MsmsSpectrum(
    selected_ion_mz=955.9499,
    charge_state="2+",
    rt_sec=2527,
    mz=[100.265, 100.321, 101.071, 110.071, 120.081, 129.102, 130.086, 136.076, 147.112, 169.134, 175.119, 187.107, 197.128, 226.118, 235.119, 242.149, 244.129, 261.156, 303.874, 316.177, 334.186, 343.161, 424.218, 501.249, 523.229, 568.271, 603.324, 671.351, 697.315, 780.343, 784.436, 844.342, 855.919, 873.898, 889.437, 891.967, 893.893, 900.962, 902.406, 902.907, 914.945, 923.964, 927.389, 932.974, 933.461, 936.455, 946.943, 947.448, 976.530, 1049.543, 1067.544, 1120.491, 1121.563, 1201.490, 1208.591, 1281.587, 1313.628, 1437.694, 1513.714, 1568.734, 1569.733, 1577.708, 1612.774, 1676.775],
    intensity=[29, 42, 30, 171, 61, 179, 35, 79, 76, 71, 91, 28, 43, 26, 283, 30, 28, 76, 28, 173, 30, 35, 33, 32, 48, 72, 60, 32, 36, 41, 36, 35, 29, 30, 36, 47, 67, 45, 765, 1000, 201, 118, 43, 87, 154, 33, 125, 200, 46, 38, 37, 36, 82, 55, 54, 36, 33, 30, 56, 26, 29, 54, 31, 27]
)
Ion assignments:
ion	m/z
y1 +K	147.112
y2 +N	261.156
y3 +Y	424.218
y5 +GS	568.271
y6 +E	697.315
y7 +M(ox)	844.342
y9 +YL	1120.491
y13	1577.708
y14 +V	1676.775
b2 +HP	235.119
b3 +V	334.186
b9	1067.544
y1-18	129.102
y1-17	130.086
y2-17	244.129
y13-64	1513.714
y13-18^2+	780.343
y14-64	1612.774
b3-18	316.177
b8-18	936.455
b9-18	1049.543
b15-18^2+	873.898
precursor-18^2+	946.943
precursor-17^2+	947.448
imm. Q	101.071
imm. H	110.071
imm. Y	136.076
Candidates:
1. HPVSLEQYLM(ox)EGSYNK - 0.99
Mass error: -1.4 ppm
Matched intensity: 36%
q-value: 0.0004
From protein: 26S proteasome non-ATPase regulatory subunit 8 (PSMD8, P48556)

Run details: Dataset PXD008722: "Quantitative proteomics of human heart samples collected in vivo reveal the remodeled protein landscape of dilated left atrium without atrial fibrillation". organism=Homo sapiens. Experimental condition: material: right atrium biopsy; clinical group: mitral valve regurgitation; fraction: 9. Cleavage enzyme: trypsin. Instrument used: Q Exactive. Fragmentation used: HCD.